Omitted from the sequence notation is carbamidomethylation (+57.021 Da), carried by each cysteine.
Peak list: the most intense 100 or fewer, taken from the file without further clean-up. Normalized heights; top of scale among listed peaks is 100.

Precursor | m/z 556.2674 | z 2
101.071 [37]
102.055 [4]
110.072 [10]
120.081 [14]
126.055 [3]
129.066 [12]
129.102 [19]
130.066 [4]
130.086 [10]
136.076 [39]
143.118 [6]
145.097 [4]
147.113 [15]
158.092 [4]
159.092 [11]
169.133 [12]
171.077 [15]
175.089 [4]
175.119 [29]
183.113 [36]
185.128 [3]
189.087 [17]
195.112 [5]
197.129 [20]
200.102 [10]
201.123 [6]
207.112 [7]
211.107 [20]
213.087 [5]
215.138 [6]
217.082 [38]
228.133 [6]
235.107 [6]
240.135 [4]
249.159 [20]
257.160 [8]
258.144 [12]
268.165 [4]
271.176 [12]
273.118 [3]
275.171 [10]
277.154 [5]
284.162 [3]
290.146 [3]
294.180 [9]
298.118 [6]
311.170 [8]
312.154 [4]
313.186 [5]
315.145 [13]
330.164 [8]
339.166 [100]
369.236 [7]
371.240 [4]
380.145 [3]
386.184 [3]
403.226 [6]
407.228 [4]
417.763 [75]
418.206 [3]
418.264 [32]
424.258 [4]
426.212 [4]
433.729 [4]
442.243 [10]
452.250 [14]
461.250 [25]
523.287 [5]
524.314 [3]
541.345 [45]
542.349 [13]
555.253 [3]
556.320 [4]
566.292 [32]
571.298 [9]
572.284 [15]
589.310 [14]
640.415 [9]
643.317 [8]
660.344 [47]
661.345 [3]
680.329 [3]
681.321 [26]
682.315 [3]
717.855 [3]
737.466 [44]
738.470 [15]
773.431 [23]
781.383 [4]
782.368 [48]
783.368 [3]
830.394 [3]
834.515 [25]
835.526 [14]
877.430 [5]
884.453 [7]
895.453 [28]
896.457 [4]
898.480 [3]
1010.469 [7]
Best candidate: TDLTDYLN(+0.98)R [99%]
Molecular formula: C47H74N12O19 | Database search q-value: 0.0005
Annotated peaks: 175.12 y1 | 290.15 y2 | 403.23 y3 | 566.29 y4 | 681.32 y5 | 782.37 y6 | 895.45 y7 | 1010.47 y8 | 217.08 b2 | 330.16 b3 | 158.09 y1-NH3 | 273.12 y2-NH3 | 877.43 y7-H2O | 312.15 b3-H2O | 189.09 a2 | 380.15 int TDY | 136.08 immonium Y | 783.37 y6 13C | 896.46 y7 13C

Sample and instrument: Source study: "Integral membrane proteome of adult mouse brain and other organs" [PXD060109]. Taxonomy: Mus musculus. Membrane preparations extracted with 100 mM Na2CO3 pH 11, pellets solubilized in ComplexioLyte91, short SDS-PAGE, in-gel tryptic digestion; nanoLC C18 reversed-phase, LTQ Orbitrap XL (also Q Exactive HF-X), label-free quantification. The sample: genotype: wild type; material: kidney; extract: integral membrane fraction (carbonate-extracted); time: adult. The digestion used trypsin.